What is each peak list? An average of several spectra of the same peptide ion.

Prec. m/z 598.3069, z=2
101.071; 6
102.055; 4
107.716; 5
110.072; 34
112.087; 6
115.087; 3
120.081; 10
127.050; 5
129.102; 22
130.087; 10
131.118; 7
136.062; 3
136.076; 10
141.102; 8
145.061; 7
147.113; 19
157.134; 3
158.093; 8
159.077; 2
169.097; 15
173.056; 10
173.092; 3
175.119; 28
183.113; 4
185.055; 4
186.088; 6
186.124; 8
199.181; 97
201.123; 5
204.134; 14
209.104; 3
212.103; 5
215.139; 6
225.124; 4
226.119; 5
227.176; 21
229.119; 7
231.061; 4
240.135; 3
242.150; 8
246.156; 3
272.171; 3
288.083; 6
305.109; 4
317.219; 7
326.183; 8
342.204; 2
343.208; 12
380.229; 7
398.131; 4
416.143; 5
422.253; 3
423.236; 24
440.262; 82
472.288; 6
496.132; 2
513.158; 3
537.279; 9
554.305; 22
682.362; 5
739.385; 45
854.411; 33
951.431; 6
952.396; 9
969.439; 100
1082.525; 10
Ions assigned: 175.119 y1 | 246.156 y2 | 343.208 y3 | 440.262 y4 | 554.305 y5 | 682.362 y6 | 739.385 y7 | 854.411 y8 | 969.439 y9 | 1082.525 y10 | 227.176 b2 | 342.204 b3 | 158.093 y1-17 | 326.183 y3-17 | 422.253 y4-18 | 423.236 y4-17 | 537.279 y5-17 | 199.181 a2 | 141.102 internal-PA-28 | 145.061 internal-N[Deamidated]G-28 | 169.097 internal-PA | 173.056 internal-N[Deamidated]G | 186.088 internal-GQ | 201.123 internal-LN[Deamidated]-28 | 212.103 internal-NP | 229.119 internal-LN[Deamidated] | 231.061 internal-N[Deamidated]N[Deamidated] | 288.083 internal-N[Deamidated]N[Deamidated]G | 416.143 internal-N[Deamidated]N[Deamidated]GQ | 101.071 imm. Q | 112.087 imm. R-17
Likeliest peptide: LLN[Deamidated]N[Deamidated]GQNPPAR
Confidence: near certain
Molecular formula: C50H82N16O18
Monoisotopic mass: 1194.5993 Da
Share of listed intensity explained: 70%
Species: Escherichia coli
Residues whose order the peaks leave open: none

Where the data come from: The sample was sourced from Escherichia coli. Fragmentation: HCD.